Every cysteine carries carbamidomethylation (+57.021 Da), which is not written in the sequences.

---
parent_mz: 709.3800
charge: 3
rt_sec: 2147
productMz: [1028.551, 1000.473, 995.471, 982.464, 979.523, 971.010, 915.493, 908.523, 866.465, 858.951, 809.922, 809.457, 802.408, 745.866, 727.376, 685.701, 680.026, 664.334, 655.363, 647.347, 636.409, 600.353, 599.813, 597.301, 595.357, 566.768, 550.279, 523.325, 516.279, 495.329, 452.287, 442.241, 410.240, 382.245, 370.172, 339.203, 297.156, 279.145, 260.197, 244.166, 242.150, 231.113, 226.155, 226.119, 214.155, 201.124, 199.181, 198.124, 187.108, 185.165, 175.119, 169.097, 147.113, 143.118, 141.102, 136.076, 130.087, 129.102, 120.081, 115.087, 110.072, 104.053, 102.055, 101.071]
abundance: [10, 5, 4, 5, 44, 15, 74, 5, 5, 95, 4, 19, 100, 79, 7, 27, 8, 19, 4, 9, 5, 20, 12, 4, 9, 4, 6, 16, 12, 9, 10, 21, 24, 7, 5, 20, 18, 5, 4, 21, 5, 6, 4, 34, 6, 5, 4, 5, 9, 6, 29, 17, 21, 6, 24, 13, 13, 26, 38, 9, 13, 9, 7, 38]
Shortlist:
1) APKLLIYSNNQ[+0.9840]RPSGVPDR 45%
2) APKLLIYSN[+0.9840]NQRPSGVPDR 25%
3) APKLLIYSNN[+0.9840]QRPSGVPDR 20%
Positional isomers that this scan does not fully resolve.
Precursor neutral mass: 2125.118 Da
Fragment annotation, assuming the first:
* 175.119 = y1
* 727.376 = y7
* 442.241 = y8^2+
* 745.866 = y13^2+
* 802.408 = y14^2+
* 858.951 = y15^2+
* 915.493 = y16^2+
* 979.523 = y17^2+
* 169.097 = b2
* 370.172 = y3-NH3
* 866.465 = y8-NH3
* 995.471 = y9-NH3
* 971.010 = y17-NH3^2+
* 141.102 = a2
* 226.155 = int PK
* 136.076 = immonium Y

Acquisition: Species sampled: Homo sapiens. Which fragmentation method? HCD.